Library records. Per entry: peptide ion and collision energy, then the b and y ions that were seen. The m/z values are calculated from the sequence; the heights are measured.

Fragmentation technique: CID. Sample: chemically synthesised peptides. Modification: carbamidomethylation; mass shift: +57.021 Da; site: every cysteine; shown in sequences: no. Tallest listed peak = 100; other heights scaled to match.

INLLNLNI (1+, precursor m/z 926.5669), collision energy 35
341.2183/23 "b3"
454.3024/20 "b4"
473.2718/20 "y4"
568.3453/40 "b5"
586.3559/12 "y5"
681.4294/100 "b6"
699.4399/21 "y6"
795.4723/86 "b7"
813.4828/12 "y7"

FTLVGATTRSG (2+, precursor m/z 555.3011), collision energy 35
163.0713/1 "y2"
249.1234/7 "b2"
319.1725/7 "y3"
362.2074/11 "b3"
420.2201/12 "y4"
431.2431/11 "y9^2+"
461.2758/33 "b4"
474.2691/35 "b9^2+"
481.7669/4 "y10^2+"
518.2973/32 "b5"
521.2678/23 "y5"
589.3344/8 "b6"
592.3049/17 "y6"
649.3264/100 "y7"
690.3821/5 "b7"
748.3948/31 "y8"
791.4298/2 "b8"
861.4789/18 "y9"
947.5309/16 "b9"
962.5266/1 "y10"

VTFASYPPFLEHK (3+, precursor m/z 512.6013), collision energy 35
201.1234/10 "b2"
419.2289/2 "b4"
434.2398/8 "y7^2+"
559.2875/17 "y9^2+"
594.8060/14 "y10^2+"
668.3402/90 "y11^2+"
669.3243/100 "b6"
695.3455/2 "b12^2+"
718.8641/11 "y12^2+"
770.4196/4 "y6"
867.4723/5 "y7"

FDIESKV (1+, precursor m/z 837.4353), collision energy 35
246.1812/5 "y2"
263.1026/6 "b2"
333.2133/46 "y3"
376.1867/20 "b3"
462.2558/10 "y4"
505.2293/47 "b4"
575.3399/100 "y5"
592.2613/63 "b5"
690.3668/5 "y6"
720.3563/59 "b6"

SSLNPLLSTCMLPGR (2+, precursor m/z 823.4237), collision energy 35
288.1554/2 "b3"
329.1932/88 "y3"
402.1983/10 "b4"
442.2773/20 "y4"
499.2511/2 "b5"
573.3177/10 "y5"
574.3018/2 "y10^2+"
612.3351/8 "b6"
622.8281/23 "y11^2+"
679.8496/12 "y12^2+"
725.4192/29 "b7"
733.3484/17 "y6"
736.3916/7 "y13^2+"
779.9077/4 "y14^2+"
812.4512/8 "b8"
834.3961/22 "y7"
913.4989/12 "b9"
921.4281/100 "y8"
1034.5122/27 "y9"
1073.5295/4 "b10"
1147.5962/4 "y10"
1204.5701/21 "b11"
1244.6489/71 "y11"
1317.6542/76 "b12"
1358.6919/6 "y12"
1414.7069/2 "b13"
1471.7284/4 "b14"

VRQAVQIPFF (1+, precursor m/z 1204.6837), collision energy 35
384.2354/8 "b3"
410.2074/28 "y3"
455.2725/11 "b4"
523.2915/21 "y4"
554.3409/20 "b5"
651.3501/25 "y5"
682.3995/100 "b6"
750.4185/38 "y6"
795.4835/69 "b7"
892.5363/5 "b8"
1039.6047/59 "b9"
1105.6152/7 "y9"

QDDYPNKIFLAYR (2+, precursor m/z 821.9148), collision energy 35
338.1823/5 "y2"
359.1198/9 "b3"
409.2194/13 "y3"
455.7791/1 "y7^2+"
487.7325/2 "b8^2+"
512.8005/3 "y8^2+"
522.3035/17 "y4"
561.3269/36 "y9^2+"
619.2358/1 "b5"
642.8586/100 "y10^2+"
669.3719/50 "y5"
700.3721/71 "y11^2+"
733.2787/1 "b6"
734.8590/2 "b12^2+"
757.8856/12 "y12^2+"
782.4559/43 "y6"
861.3737/2 "b7"
910.5509/12 "y7"
974.4578/4 "b8"
1024.5939/6 "y8"
1121.5262/78 "b9"
1234.6102/3 "b10"
1284.7100/18 "y10"
1305.6473/1 "b11"
1399.7368/7 "y11"
1468.7107/3 "b12"

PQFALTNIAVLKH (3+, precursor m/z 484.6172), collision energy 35
156.0768/14 "y1"
226.1186/14 "b2"
248.6657/2 "y4^2+"
284.1717/16 "y2"
340.7263/4 "y6^2+"
373.1870/5 "b3"
397.2558/16 "y3"
444.2242/10 "b4"
448.2716/7 "y8^2+"
496.3242/21 "y4"
504.8137/8 "y9^2+"
540.3322/17 "y10^2+"
557.3082/16 "b5"
567.3613/54 "y5"
613.8664/100 "y11^2+"
648.8873/2 "b12^2+"
658.3559/5 "b6"
677.8957/13 "y12^2+"
680.4454/7 "y6"
772.3988/33 "b7"
794.4883/3 "y7"
885.4828/5 "b8"
895.5359/2 "y8"
956.5200/3 "b9"
1055.5884/3 "b10"
1168.6725/3 "b11"

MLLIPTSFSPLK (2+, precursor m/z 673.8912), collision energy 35
245.1318/10 "b2"
357.2496/2 "y3"
358.2159/35 "b3"
438.7449/3 "y8^2+"
444.2816/6 "y4"
471.3000/29 "b4"
551.8290/1 "y10^2+"
568.3527/1 "b5"
591.3501/2 "y5"
608.3710/2 "y11^2+"
876.4825/100 "y8"
903.5009/1 "b8"
989.5666/8 "y9"
990.5328/5 "b9"
1102.6506/7 "y10"
1200.6697/1 "b11"

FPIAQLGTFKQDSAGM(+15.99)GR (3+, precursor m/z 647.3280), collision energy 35
245.1284/8 "b2"
358.2125/5 "b3"
419.1796/4 "y8^2+"
429.2496/7 "b4"
436.1973/11 "y4"
483.2271/7 "y9^2+"
507.2344/8 "y5"
552.3160/1 "b10^2+"
556.7613/3 "y10^2+"
557.3082/10 "b5"
594.2664/24 "y6"
607.2852/13 "y11^2+"
616.3453/5 "b11^2+"
635.7959/44 "y12^2+"
670.3923/7 "b6"
673.8588/20 "b12^2+"
692.3379/27 "y13^2+"
709.2933/19 "y7"
717.3748/2 "b13^2+"
727.4138/2 "b7"
752.8934/3 "b14^2+"
756.3672/26 "y14^2+"
791.8857/94 "y15^2+"
828.4614/3 "b8"
837.3519/15 "y8"
848.4278/100 "y16^2+"
854.9218/1 "b16^2+"
896.9542/20 "y17^2+"
975.5298/5 "b9"
1103.6248/8 "b10"

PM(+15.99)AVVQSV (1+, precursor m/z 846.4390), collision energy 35
245.0954/11 "b2"
316.1326/40 "b3"
333.1768/6 "y3"
415.2010/100 "b4"
432.2453/7 "y4"
514.2694/96 "b5"
531.3137/9 "y5"
602.3508/9 "y6"
642.3279/98 "b6"
729.3600/49 "b7"
749.3862/2 "y7"

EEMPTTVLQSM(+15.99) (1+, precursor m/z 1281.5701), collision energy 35
381.1439/5 "y3"
494.2279/34 "y4"
593.2963/11 "y5"
689.2811/3 "b6"
694.3440/13 "y6"
788.3495/43 "b7"
795.3917/1 "y7"
892.4445/100 "y8"
901.4335/36 "b8"
1023.4849/39 "y9"
1029.4921/51 "b9"
1116.5242/53 "b10"

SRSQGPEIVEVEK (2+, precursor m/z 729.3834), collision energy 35
244.1404/4 "b2"
276.1554/13 "y2"
331.1725/3 "b3"
375.2238/30 "y3"
428.2196/9 "b8^2+"
459.2310/8 "b4"
477.7538/14 "b9^2+"
504.2664/30 "y4"
516.2525/7 "b5"
542.2751/20 "b10^2+"
591.8093/8 "b11^2+"
603.3348/27 "y5"
607.8168/3 "y11^2+"
613.3052/1 "b6"
656.3306/5 "b12^2+"
685.8674/2 "y12^2+"
716.4189/21 "y6"
742.3478/37 "b7"
855.4319/58 "b8"
942.5142/12 "y8"
954.5003/77 "b9"
999.5357/14 "y9"
1083.5430/100 "b10"
1127.5942/1 "y10"
1182.6113/80 "b11"
1214.6263/14 "y11"
1311.6539/68 "b12"